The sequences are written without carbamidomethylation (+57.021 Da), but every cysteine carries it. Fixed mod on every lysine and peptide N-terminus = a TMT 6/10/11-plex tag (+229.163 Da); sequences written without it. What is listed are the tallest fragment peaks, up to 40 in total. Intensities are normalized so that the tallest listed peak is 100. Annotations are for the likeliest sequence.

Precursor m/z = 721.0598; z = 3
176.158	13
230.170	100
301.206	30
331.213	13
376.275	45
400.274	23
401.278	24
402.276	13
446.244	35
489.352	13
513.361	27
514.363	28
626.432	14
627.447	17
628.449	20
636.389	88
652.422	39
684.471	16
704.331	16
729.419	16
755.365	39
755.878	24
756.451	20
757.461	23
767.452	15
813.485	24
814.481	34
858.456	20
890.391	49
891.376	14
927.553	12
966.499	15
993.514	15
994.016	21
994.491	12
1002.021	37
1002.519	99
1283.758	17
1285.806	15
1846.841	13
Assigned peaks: {"376.275": "y1 +K", "489.352": "y2 +L", "652.422": "y3 +Y", "767.452": "y4 +D", "636.389": "y6++ +FK", "729.419": "y8++ +AD", "858.456": "y10++ +EE", "331.213": "b1 +T", "446.244": "b2 +D", "704.331": "b4 +EE", "890.391": "b6 +AD", "755.365": "b9++ +FKD", "230.170": "tag ion"}
Leading candidate: TDEEADFKDYLK
Estimated confidence: near certain, 99%
Modified residues: only the fixed ones | Formula: C89[13C]12H156N17[15N]3O31 | Precursor error: +0.8 ppm | Matched intensity: 44% | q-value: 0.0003 | From protein: Intersectin 2 (ITSN2, A0A8V0XUR7) | Residues: 1367-1378 | Taxon: Gallus gallus | Observed mass: 2160.158 Da | Order not fixed by the main ion series: A5-D6, F7-K8

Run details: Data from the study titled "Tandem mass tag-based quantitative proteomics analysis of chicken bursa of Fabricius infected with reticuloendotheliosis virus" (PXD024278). Sample species: Gallus gallus. The protein sample was treated with trypsin for digestion. Instrument used: Q Exactive Plus. Fragmentation used: HCD.